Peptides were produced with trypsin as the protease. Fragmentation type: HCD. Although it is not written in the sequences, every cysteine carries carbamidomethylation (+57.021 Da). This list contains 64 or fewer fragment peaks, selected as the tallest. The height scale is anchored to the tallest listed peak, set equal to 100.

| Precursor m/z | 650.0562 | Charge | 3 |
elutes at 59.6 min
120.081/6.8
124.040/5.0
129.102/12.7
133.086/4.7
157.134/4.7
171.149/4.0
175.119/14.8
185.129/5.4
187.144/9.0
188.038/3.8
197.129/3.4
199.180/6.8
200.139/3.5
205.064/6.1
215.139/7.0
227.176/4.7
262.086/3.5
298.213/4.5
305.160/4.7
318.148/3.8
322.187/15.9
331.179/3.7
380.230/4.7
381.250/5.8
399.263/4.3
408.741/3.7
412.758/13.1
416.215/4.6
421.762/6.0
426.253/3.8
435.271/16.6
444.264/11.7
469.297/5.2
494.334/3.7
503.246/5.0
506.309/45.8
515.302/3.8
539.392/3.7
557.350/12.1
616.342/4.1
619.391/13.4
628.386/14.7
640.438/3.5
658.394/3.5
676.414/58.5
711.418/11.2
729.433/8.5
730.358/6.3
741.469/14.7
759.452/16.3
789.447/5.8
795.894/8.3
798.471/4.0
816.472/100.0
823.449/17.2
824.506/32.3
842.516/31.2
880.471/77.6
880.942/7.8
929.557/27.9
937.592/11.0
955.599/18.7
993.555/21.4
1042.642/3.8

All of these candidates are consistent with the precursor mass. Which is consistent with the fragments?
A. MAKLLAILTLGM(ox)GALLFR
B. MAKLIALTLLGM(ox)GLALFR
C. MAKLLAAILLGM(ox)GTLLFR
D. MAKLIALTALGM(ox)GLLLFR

B. Matched b and y ions stand at 14 for A, 17 for B, 7 for C and 10 for D.

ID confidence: confident
Annotation: F immonium at 120.081, int. IA-CO at 157.134, y1 at 175.119, int. IA at 185.129, int. LT-CO at 187.144, int. LT-H2O at 197.129, int. LI-CO at 199.180, int. AK at 200.139, int. GM(ox) at 205.064, int. LT at 215.139, int. LI at 227.176, int. GM(ox)G at 262.086, int. LIA at 298.213, y2-NH3 at 305.160, int. LGM(ox) at 318.148, y2 at 322.187, b3 at 331.179, int. IALT at 399.263, b8-H2O++ at 412.758, b8++ at 421.762, b4-H2O at 426.253, y3 at 435.271, b4 at 444.264, b9-H2O++ at 469.297, y4 at 506.309, b5 at 557.350, y5 at 619.391, b6 at 628.386, y6 at 676.414, b7 at 741.469, y7-CH4SO at 759.452, y8-CH4SO at 816.472, y7 at 823.449, b8-H2O at 824.506, b8 at 842.516, y8 at 880.471, y9-CH4SO at 929.557, b9-H2O at 937.592, b9 at 955.599, y9 at 993.555, y10-CH4SO at 1042.642